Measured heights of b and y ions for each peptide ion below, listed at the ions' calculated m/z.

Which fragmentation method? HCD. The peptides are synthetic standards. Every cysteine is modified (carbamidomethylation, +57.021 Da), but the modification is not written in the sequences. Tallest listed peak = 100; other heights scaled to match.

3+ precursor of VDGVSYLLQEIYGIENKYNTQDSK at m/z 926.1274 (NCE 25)
m/z 147.113 intensiteit 6 y1
m/z 215.103 intensiteit 20 b2
m/z 234.145 intensiteit 11 y2
m/z 272.124 intensiteit 62 b3
m/z 349.172 intensiteit 5 y3
m/z 371.193 intensiteit 26 b4
m/z 458.225 intensiteit 7 b5
m/z 621.288 intensiteit 8 b6
m/z 692.321 intensiteit 4 y6
m/z 698.839 intensiteit 5 y12^2+
m/z 734.372 intensiteit 13 b7
m/z 780.370 intensiteit 14 y13^2+
m/z 836.912 intensiteit 6 y14^2+
m/z 847.456 intensiteit 8 b8
m/z 901.434 intensiteit 12 y15^2+
m/z 965.463 intensiteit 100 y16^2+
m/z 1022.005 intensiteit 27 y17^2+
m/z 1078.547 intensiteit 24 y18^2+
m/z 1160.079 intensiteit 20 y19^2+
m/z 1203.595 intensiteit 41 y20^2+
m/z 1281.640 intensiteit 8 y22^2+
m/z 1339.649 intensiteit 19 y11
m/z 1396.670 intensiteit 9 y12

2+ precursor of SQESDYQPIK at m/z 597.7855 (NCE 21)
m/z 147.113 intensiteit 12 y1
m/z 216.098 intensiteit 87 b2
m/z 260.197 intensiteit 1 y2
m/z 345.140 intensiteit 27 b3
m/z 357.250 intensiteit 35 y3
m/z 432.173 intensiteit 4 b4
m/z 485.308 intensiteit 5 y4
m/z 490.240 intensiteit 1 y8^2+
m/z 547.199 intensiteit 6 b5
m/z 554.269 intensiteit 6 y9^2+
m/z 648.372 intensiteit 10 y5
m/z 710.263 intensiteit 4 b6
m/z 763.398 intensiteit 10 y6
m/z 838.321 intensiteit 12 b7
m/z 850.430 intensiteit 46 y7
m/z 935.374 intensiteit 1 b8
m/z 979.473 intensiteit 100 y8
m/z 1048.458 intensiteit 7 b9

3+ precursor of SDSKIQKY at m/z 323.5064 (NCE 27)
m/z 182.081 intensiteit 67 y1
m/z 203.066 intensiteit 33 b2
m/z 310.176 intensiteit 75 y2
m/z 340.211 intensiteit 26 y5^2+
m/z 383.727 intensiteit 100 y6^2+
m/z 438.235 intensiteit 20 y3
m/z 441.240 intensiteit 57 y7^2+
m/z 551.319 intensiteit 60 y4
m/z 679.414 intensiteit 18 y5

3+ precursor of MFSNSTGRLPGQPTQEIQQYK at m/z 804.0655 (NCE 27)
m/z 147.113 intensiteit 6 y1
m/z 279.116 intensiteit 30 b2
m/z 310.176 intensiteit 10 y2
m/z 366.148 intensiteit 11 b3
m/z 438.235 intensiteit 7 y3
m/z 441.200 intensiteit 2 b8^2+
m/z 480.191 intensiteit 2 b4
m/z 566.293 intensiteit 10 y4
m/z 567.223 intensiteit 3 b5
m/z 567.793 intensiteit 33 y9^2+
m/z 638.809 intensiteit 8 b12^2+
m/z 679.377 intensiteit 9 y5
m/z 708.859 intensiteit 9 y12^2+
m/z 765.402 intensiteit 2 y13^2+
m/z 808.420 intensiteit 15 y6
m/z 843.452 intensiteit 2 y14^2+
m/z 866.410 intensiteit 2 b16^2+
m/z 871.963 intensiteit 20 y15^2+
m/z 881.393 intensiteit 5 b8
m/z 922.487 intensiteit 29 y16^2+
m/z 936.479 intensiteit 13 y7
m/z 966.003 intensiteit 25 y17^2+
m/z 994.477 intensiteit 14 b9
m/z 1023.024 intensiteit 30 y18^2+
m/z 1037.526 intensiteit 8 y8
m/z 1066.540 intensiteit 100 y19^2+
m/z 1134.579 intensiteit 52 y9
m/z 1140.074 intensiteit 13 y20^2+
m/z 1148.552 intensiteit 4 b11
m/z 1276.610 intensiteit 23 b12
m/z 1319.659 intensiteit 2 y11
m/z 1416.712 intensiteit 6 y12